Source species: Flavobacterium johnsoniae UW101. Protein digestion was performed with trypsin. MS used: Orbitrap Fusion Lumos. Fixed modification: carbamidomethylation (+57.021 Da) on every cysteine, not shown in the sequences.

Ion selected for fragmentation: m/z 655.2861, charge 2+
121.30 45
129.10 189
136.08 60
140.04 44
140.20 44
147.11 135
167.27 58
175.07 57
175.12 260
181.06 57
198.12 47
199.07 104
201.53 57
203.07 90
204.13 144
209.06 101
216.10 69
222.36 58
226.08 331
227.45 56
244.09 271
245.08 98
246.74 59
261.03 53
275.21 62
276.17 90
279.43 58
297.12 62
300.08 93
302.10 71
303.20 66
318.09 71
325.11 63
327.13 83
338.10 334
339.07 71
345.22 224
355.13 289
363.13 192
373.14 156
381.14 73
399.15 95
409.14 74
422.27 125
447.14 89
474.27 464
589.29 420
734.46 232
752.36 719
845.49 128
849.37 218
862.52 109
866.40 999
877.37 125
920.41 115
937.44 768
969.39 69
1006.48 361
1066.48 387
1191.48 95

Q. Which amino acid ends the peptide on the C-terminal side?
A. It is arginine (R).

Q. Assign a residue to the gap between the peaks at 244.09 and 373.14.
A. Peak-to-peak difference 129.05; matches glutamate (E), residue mass 129.04.

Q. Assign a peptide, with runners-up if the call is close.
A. ENEANYDEGLR - high

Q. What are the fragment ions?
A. 866.40: y7, 937.44: y8, 752.36: y6, 474.27: y4, 589.29: y5, 1066.48: y9, 226.08: b2-H2O, 355.13: b3-H2O, 244.09: b2, 175.12: y1, 345.22: y3, 849.37: y7-NH3, 373.14: b3, 920.41: y8-NH3, 245.08: int DE, 302.10: int DEG, 216.10: a2, 136.08: Y immonium
Probable second peptide in the scan: DSDEQGAAIFKK [z=2] - 147.11: y1, 203.07: b2, 275.21: y2, 318.09: b3, 422.27: y3, 447.14: b4, 734.46: y7, 862.52: y8